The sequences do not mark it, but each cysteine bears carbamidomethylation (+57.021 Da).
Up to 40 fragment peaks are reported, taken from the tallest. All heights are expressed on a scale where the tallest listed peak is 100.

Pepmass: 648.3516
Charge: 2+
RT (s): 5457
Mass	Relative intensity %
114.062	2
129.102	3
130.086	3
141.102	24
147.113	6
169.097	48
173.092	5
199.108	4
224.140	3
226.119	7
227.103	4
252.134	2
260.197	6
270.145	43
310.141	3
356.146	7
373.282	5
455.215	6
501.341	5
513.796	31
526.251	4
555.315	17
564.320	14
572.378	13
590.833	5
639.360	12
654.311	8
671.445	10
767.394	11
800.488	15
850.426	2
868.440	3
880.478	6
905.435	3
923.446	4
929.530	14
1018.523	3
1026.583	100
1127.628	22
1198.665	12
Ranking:
- AQVLLGSLDHDK - 0.60
- something else - 0.40
Fragment ions: 147.113 (y1 +K); 129.102 (y1-H2O); 130.086 (y1-NH3); 880.478 (b9-NH3)

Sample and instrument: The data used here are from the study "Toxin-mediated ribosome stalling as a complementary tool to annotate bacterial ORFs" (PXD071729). The sample was sourced from Mycobacterium tuberculosis H37Rv. Protease for the digest: trypsin. The mass spectrometer used for acquisition was Orbitrap Eclipse.